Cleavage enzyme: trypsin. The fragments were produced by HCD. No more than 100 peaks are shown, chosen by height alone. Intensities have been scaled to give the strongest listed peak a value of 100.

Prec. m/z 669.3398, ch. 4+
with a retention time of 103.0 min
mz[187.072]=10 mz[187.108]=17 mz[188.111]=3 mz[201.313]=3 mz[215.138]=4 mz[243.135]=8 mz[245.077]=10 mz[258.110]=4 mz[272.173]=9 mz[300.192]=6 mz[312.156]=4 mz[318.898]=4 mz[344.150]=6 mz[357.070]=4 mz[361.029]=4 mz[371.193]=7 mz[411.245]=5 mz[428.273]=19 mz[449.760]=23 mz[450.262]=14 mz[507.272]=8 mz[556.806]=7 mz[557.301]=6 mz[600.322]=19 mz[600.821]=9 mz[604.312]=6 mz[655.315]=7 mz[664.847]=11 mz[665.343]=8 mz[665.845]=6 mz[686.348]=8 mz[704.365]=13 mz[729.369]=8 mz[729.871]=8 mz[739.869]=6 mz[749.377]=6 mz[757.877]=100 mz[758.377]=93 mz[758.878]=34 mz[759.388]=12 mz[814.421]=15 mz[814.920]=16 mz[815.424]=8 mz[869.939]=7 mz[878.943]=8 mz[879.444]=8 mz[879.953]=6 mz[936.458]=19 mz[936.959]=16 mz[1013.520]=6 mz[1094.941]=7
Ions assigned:
- 272.173: y2 +PR
- 428.273: y3 +R
- 449.760: y7++
- 507.272: y8++ +D
- 556.806: y9++ +V
- 600.322: y10++ +S
- 664.847: y11++ +E
- 729.369: y12++ +E
- 757.877: y13++ +G
- 814.421: y14++ +I
- 878.943: y15++ +E
- 936.458: y16++ +D
- 749.377: y19+++ +QFV
- 187.108: b2 +SV
- 300.192: b3 +L
- 557.301: b5 +EQ
- 704.365: b6 +F
- 411.245: y3-NH3
- 655.315: y5-NH3
- 869.939: y15-H2O++
- 686.348: b6-H2O
- 187.072: int. GE
- 215.138: int. LE-CO
- 243.135: int. LE
- 245.077: int. DE
- 258.110: int. EQ
- 371.193: int. LEQ
- 188.111: b2 iso1
- 450.262: y7++ iso1
- 600.821: y10++ iso1
- 665.343: y11++ iso1
- 665.845: y11++ iso2
- 729.871: y12++ iso1
- 758.377: y13++ iso1
- 758.878: y13++ iso2
- 814.920: y14++ iso1
- 815.424: y14++ iso2
- 879.444: y15++ iso1
- 879.953: y15++ iso2
- 936.959: y16++ iso1
Likeliest peptide: SVLEQFVDEIGEESVDLIEDRPR 99%
Molecular formula: C115H184N30O43
Calculated mass: 2673.3134 Da
Mass error: +6.3 ppm
Matched intensity: 91%
Bonds covered: 17 of 22
Precursor neutral mass: 2673.330 Da
Order taken from the database: S1-V2, L17-D20, P22-R23